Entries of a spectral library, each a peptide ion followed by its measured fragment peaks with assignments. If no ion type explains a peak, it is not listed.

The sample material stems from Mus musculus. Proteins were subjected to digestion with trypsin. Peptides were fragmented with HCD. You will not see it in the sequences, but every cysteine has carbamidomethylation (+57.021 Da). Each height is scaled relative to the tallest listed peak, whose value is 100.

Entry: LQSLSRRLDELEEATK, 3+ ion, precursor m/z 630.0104
* (1181.620; 6) b_10-NH3+
* (871.457; 9) b_15++
* (862.454; 17) b_15-H2O++
* (820.933; 32) b_14++
* (819.411; 5) y_7+
* (815.426; 9) y_14-NH3++
* (785.415; 84) b_13++
* (776.407; 6) b_13-H2O++
* (771.418; 38) y_13-H2O++
* (720.894; 49) b_12++
* (656.378; 8) b_11++
* (624.340; 9) precursor-NH3+++
* (624.006; 5) precursor-H2O+++
* (599.831; 17) b_10++
* (591.318; 4) b_10-NH3++
* (535.310; 65) b_9++
* (319.198; 14) y_3+
* (248.161; 34) y_2+
* (242.150; 20) b_2+
* (230.150; 13) y_2-H2O+
* (225.124; 7) b_2-NH3+
* (201.124; 7) SL internal
* (173.129; 5) SL-CO internal
* (173.092; 5) AT internal
* (147.113; 88) y_1+
* (130.086; 84) y_1-NH3+
* (129.102; 100) y_1-H2O+
* (102.055; 25) imm. E
* (101.072; 9) imm. Q
Posterior probability: 99%